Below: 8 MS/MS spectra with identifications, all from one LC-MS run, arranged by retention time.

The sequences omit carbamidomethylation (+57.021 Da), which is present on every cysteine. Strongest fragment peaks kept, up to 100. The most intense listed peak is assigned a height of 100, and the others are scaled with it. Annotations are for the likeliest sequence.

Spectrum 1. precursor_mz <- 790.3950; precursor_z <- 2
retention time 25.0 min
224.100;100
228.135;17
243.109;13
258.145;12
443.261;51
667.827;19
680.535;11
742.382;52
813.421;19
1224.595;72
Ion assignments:
y4+: 443.261
y8+: 742.382
y9+: 813.421
y13+: 1224.595
b2+: 228.135
y2-NH3+: 258.145
y14-H2O++: 667.827
internal NQ: 243.109
First choice: INQPDQAAGGGQPAQK 90%
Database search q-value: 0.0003

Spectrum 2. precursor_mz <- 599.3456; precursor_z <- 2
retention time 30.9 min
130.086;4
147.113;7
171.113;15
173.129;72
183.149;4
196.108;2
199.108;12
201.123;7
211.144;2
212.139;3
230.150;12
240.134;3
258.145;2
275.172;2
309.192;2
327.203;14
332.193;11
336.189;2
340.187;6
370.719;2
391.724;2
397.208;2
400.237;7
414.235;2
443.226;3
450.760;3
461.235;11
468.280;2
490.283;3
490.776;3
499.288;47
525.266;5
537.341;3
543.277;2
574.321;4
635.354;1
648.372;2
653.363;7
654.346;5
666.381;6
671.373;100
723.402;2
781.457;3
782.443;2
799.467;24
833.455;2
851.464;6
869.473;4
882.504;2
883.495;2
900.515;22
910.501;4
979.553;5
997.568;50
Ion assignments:
y1+: 147.113
y2+: 275.172
y3+: 332.193
y4+: 461.235
y5+: 574.321
y6+: 671.373
y6++: 336.189
y7+: 799.467
y7++: 400.237
y8+: 900.515
y8++: 450.760
y9+: 997.568
y9++: 499.288
b2+: 201.123
y1-NH3+: 130.086
y2-NH3+: 258.145
y4-H2O+: 443.226
y6-H2O+: 653.363
y6-NH3+: 654.346
y7-H2O+: 781.457
y7-NH3+: 782.443
y7-NH3++: 391.724
y8-H2O+: 882.504
y8-NH3+: 883.495
y9-H2O+: 979.553
y9-H2O++: 490.283
y9-NH3++: 490.776
a2+: 173.129
internal PT-CO: 171.113
internal IP-CO: 183.149
internal PT: 199.108
internal IP: 211.144
internal TK-H2O: 212.139
internal TK: 230.150
internal PTK-H2O: 309.192
internal PTK: 327.203
internal PIE: 340.187
internal PIEG: 397.208
internal KPIE: 468.280
internal PIEGQ: 525.266
internal PTKPI: 537.341
internal PTKPIE: 666.381
First choice: SIPTKPIEGQK 99%
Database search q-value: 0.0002

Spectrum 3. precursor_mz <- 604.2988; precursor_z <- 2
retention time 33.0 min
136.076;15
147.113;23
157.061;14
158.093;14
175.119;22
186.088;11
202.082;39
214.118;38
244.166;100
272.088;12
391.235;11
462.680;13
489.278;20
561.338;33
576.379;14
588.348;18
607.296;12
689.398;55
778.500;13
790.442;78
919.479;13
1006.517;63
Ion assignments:
y1+: 175.119
y4+: 489.278
y5+: 588.348
y6+: 689.398
y7+: 790.442
y8+: 919.479
y9+: 1006.517
b2+: 202.082
y1-NH3+: 158.093
b3-NH3+: 272.088
First choice: SNSETTVSNLR 99%
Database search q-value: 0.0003

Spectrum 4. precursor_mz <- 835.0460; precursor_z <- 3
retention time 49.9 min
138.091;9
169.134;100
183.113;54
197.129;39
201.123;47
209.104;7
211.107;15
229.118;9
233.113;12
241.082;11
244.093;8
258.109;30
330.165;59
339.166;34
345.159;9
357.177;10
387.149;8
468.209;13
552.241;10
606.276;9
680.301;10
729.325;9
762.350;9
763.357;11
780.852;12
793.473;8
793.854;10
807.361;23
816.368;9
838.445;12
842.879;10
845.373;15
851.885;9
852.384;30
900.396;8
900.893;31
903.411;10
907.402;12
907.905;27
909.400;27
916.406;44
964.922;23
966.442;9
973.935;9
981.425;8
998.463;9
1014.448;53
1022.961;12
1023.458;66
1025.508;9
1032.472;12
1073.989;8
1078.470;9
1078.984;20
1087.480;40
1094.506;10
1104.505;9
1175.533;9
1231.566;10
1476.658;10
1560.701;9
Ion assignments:
y2+: 233.113
y3+: 330.165
y19++: 1073.989
b2+: 229.118
b3+: 357.177
b14++: 816.368
b15++: 851.885
b16++: 916.406
b18++: 1023.458
b19++: 1087.480
b2-H2O+: 211.107
b3-H2O+: 339.166
b4-H2O+: 468.209
b10-H2O+: 1175.533
b13-H2O+: 1476.658
b14-H2O++: 807.361
b15-H2O++: 842.879
b16-H2O++: 907.402
b18-H2O++: 1014.448
b19-H2O++: 1078.470
a2+: 201.123
internal PV-CO: 169.134
internal PV: 197.129
internal AH: 209.104
internal DQ: 244.093
internal QE: 258.109
internal QEE: 387.149
b16-H2O++ isotope: 907.905
First choice: EVQEEEQAHLETAHAEVDQPVD 90%
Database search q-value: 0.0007

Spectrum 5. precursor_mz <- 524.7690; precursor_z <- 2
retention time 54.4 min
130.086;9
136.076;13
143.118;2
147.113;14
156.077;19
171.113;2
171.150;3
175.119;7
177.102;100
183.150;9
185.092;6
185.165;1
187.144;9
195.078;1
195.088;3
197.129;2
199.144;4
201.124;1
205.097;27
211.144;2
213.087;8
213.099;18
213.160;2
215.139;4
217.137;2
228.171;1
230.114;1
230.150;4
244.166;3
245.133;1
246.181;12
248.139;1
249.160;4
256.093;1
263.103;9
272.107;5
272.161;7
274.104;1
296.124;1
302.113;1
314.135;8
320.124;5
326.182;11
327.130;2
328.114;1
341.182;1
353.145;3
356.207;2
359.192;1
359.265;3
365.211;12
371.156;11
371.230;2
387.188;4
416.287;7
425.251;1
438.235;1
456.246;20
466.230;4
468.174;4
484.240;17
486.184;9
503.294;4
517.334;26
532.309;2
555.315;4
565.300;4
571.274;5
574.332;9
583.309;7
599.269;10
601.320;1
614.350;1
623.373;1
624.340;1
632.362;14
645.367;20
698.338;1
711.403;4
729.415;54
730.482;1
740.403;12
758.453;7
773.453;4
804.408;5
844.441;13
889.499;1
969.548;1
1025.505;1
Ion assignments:
y1+: 147.113
y2+: 246.181
y3+: 359.265
y4+: 416.287
y5+: 517.334
y6+: 632.362
y7+: 729.415
y7++: 365.211
y8+: 844.441
b2+: 205.097
b3+: 320.124
y1-NH3+: 130.086
y2-H2O+: 228.171
y6-H2O+: 614.350
y7-H2O+: 711.403
y7-H2O++: 356.207
b3-H2O+: 302.113
a2+: 177.102
internal GI-CO: 143.118
internal GI: 171.113
internal DP-CO: 185.092
internal IV-CO: 185.165
internal DP: 213.087
internal IV: 213.160
internal DTG-H2O: 256.093
internal FD: 263.103
internal TGI: 272.161
internal DTG: 274.104
internal PDT-H2O: 296.124
internal PDT: 314.135
internal DPD: 328.114
internal PDTG: 371.156
internal TGIV: 371.230
internal DTGI: 387.188
internal PDTGI: 484.240
internal PDTGIV: 583.309
First choice: GFDPDTGIVK 99%
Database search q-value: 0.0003

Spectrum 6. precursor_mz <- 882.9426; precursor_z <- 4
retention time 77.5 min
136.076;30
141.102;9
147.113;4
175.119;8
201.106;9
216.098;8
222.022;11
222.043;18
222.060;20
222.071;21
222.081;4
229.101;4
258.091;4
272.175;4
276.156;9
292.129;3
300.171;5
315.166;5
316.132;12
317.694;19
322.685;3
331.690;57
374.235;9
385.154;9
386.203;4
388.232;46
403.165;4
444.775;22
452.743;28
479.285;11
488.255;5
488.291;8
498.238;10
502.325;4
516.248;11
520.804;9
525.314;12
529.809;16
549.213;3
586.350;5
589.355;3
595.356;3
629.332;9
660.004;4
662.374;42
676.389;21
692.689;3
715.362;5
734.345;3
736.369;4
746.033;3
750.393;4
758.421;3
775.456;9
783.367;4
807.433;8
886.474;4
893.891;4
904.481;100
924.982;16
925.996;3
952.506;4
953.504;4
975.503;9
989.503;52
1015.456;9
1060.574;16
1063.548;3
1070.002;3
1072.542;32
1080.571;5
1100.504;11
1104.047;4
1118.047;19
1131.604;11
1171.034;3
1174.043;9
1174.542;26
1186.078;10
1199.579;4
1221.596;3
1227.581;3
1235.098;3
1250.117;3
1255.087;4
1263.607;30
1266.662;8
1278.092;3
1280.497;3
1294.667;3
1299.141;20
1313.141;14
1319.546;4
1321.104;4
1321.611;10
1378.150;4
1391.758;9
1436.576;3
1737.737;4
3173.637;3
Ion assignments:
y1+: 147.113
y2+: 276.156
y4+: 502.325
y5+: 589.355
y6+: 676.389
y7+: 807.433
y8+: 904.481
y8++: 452.743
y10+: 1060.574
y11+: 1131.604
y12+: 1294.667
y24++: 1321.104
b5+: 525.314
b6+: 662.374
b6++: 331.690
b7+: 775.456
b7++: 388.232
b8++: 444.775
b9++: 488.291
b11++: 595.356
b13+: 1391.758
b17++: 924.982
b18++: 989.503
b18+++: 660.004
b20++: 1118.047
b21++: 1199.579
b22++: 1235.098
b23++: 1263.607
b24++: 1313.141
y8-H2O+: 886.474
b6-H2O++: 322.685
b9-H2O++: 479.285
b10-H2O++: 529.809
b11-H2O++: 586.350
b23-NH3++: 1255.087
internal PM-CO: 201.106
internal PM: 229.101
internal PC: 258.091
internal YAG: 292.129
internal PMS: 316.132
internal PMSS: 403.165
internal PMSSI: 516.248
internal PCYAG: 549.213
internal PMSSII: 629.332
Y immonium: 136.076
y24++ isotope: 1321.611
First choice: VRAPTHIISTISDDRGEEPCYAGVPMSSIIEK 99%
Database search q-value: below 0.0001

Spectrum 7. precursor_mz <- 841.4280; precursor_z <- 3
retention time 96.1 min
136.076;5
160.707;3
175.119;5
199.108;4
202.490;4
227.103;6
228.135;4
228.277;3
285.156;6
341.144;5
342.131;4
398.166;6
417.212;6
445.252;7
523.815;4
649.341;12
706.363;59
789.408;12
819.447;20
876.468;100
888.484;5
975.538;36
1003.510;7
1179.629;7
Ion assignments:
y1+: 175.119
y4+: 445.252
y6+: 649.341
y7+: 706.363
y8+: 819.447
y9+: 876.468
y10+: 975.538
y12+: 1179.629
b7+: 789.408
b8+: 888.484
b9+: 1003.510
internal PE-CO: 199.108
internal PE: 227.103
internal GLG: 228.135
internal GLGG: 285.156
internal PEN: 341.144
internal DPE: 342.131
internal PENG: 398.166
First choice: VKEEFGVVDPENGFVGLGGFGNVR 90%
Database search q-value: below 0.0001

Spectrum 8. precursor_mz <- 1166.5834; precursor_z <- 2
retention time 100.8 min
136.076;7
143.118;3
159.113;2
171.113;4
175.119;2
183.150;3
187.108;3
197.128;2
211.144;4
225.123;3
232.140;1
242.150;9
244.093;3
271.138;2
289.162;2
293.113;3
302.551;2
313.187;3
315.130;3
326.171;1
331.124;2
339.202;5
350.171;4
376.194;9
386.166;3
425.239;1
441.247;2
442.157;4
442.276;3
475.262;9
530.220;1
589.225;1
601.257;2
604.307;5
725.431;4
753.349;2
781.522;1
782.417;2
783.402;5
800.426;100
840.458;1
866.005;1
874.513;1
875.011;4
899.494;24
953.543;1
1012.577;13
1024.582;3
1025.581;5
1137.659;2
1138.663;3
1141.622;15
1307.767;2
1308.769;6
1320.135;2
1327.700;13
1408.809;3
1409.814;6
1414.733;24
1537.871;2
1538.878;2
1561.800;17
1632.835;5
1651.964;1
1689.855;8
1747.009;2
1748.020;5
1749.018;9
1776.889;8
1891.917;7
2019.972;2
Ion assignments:
y1+: 175.119
y2+: 232.140
y3+: 289.162
y4+: 376.194
y5+: 475.262
y6+: 604.307
y8+: 800.426
y9+: 899.494
y10+: 1012.577
y11+: 1141.622
y12+: 1327.700
y13+: 1414.733
y14+: 1561.800
y15+: 1632.835
y16+: 1689.855
y17+: 1776.889
y18+: 1891.917
y19+: 2019.972
b2+: 171.113
b3+: 242.150
b4+: 313.187
b5+: 441.247
y8-H2O+: 782.417
y8-NH3+: 783.402
b9-H2O+: 753.349
a2+: 143.118
internal VS-CO: 159.113
internal VS: 187.108
internal VP: 197.128
internal QD: 244.093
internal AAQ: 271.138
internal AQD: 315.130
internal PVE: 326.171
internal QDS: 331.124
internal AAQD: 386.166
internal VPVE: 425.239
First choice: GIAAQDSGAFSWEIVPVEVSGGR 99%
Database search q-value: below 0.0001

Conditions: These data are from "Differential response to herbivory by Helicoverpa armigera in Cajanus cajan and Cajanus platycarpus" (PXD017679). This sample is of Cajanus cajan origin. Leaf proteomes of pod borer susceptible Cajanus cajan and resistant wild relative Cajanus platycarpus are compared after Helicoverpa armigera herbivory. The design likely includes control and herbivore-fed leaves at time points such as 96 h. The digestion used trypsin. MS instrument: Q Exactive HF.